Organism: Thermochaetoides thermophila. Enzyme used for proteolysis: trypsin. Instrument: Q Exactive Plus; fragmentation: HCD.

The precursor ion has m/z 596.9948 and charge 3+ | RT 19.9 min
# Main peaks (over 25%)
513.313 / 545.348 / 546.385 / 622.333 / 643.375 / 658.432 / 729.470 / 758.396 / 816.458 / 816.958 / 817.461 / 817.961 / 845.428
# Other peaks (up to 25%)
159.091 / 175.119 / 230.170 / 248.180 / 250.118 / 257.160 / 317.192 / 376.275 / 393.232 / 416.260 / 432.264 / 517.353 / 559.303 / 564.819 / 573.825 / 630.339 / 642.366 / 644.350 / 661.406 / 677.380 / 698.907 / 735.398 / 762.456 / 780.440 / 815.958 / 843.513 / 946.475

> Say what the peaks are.
y(1): 175.119
y(3): 317.192
y(4): 416.260
y(5): 513.313
y(5) 2+: 257.160
y(6): 644.350
y(7): 758.396
y(8): 845.428
y(9): 946.475
b(2): 432.264
b(3): 545.348
b(4): 658.432
b(5): 729.470
b(6): 843.513
a(3): 517.353
tag ion: 230.170

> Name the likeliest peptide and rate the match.
(tmt)-TTLIANTSNMPVAAR 0.90

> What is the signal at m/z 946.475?
It is y(9) at m/z 946.475: the last 9 residues (TSNMPVAAR), charge 1+.

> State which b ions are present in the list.
b2, b3, b4, b5 and b6.